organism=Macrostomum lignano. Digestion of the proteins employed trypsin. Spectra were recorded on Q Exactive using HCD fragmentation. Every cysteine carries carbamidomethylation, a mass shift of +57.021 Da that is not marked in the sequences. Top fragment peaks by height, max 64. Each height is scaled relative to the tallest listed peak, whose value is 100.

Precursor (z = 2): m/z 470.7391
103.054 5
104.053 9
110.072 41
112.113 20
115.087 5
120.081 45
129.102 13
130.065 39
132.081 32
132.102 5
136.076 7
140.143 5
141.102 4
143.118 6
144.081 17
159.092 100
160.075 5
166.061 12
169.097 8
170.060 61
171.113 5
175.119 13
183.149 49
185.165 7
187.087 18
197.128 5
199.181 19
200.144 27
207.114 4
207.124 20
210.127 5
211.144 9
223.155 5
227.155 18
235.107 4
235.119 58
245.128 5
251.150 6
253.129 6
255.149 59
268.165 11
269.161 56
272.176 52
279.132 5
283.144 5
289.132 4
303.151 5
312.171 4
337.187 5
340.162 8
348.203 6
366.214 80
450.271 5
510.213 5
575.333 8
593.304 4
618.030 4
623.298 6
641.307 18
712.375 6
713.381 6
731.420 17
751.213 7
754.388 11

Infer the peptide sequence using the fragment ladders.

With m/z 470.7391 and charge 2+, the precursor has a neutral mass of 939.464 Da.

y series, read from the C-terminus, beginning at water plus a proton (19.018):
y1 132.102: +113.084 = L/I
y2 269.161: +137.059 = H
y3 366.214: +97.053 = P
y ion 641.307: +275.093 = maybe M(+15.99) + Q; order not shown
y ion 754.388: +113.081 = L/I
Last y ion to whole peptide (MH+): 186.08 = W

The steps fix WL(275.093 Da)PHL, where a mass stands for residues that they leave open. Any L could be I.

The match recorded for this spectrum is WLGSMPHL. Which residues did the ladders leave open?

275.093 = GSM (calculated 275.094)
Whole peptide: calculated 939.464 Da, measured 939.464.

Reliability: confident
Fragment annotation: immonium M at 104.053 | immonium H at 110.072 | y1 at 132.102 | immonium W at 159.092 | y2-H2O at 251.150 | y2 at 269.161 | a2 at 272.176 | y3-H2O at 348.203 | y3 at 366.214 | y6-H2O at 623.298 | y6 at 641.307 | y7 at 754.388